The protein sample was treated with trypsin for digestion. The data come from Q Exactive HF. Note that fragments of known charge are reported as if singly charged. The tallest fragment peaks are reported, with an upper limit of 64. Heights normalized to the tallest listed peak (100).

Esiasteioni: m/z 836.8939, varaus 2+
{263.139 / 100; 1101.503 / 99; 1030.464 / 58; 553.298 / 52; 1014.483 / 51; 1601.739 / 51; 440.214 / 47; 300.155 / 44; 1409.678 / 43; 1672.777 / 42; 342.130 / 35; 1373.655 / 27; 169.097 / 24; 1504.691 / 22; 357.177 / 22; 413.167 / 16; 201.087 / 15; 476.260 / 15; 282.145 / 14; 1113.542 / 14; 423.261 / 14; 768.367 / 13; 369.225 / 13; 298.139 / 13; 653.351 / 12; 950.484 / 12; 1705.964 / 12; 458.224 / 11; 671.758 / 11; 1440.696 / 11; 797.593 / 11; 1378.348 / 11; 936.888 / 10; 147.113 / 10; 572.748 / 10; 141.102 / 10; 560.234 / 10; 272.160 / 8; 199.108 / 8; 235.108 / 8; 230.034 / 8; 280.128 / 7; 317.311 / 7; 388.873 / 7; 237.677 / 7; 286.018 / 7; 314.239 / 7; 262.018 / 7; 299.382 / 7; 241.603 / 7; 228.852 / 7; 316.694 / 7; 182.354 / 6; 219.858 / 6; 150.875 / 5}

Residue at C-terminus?
K, lysine.

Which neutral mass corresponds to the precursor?
Neutral mass = 2 × (m/z − 1.00728) = 1671.773 Da.

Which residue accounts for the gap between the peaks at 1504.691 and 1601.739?
gap=97.048; residue=proline (P); residue mass=97.053

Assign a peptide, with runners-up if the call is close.
APEDFVDM[Oxidation]VETYLK - very strong, 99%

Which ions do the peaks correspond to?
141.10 [a2], 147.11 [y1], 169.10 [b2], 280.13 [b3-H2O], 298.14 [b3], 342.13 [internal PED], 413.17 [b4], 423.26 [y3], 560.23 [b5], 653.35 [y5], 950.48 [y8-CH4SO], 1014.48 [y8], 1113.54 [y9], 1440.70 [y12-CH4SO], 1504.69 [y12], 1601.74 [y13], 1672.78 [precursor]

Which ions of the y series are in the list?
y1, y3, y5, y8, y9, y12 and y13.

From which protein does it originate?
GTP-binding protein 8 (Gtpbp8, Q9CY28), residues 173 to 186.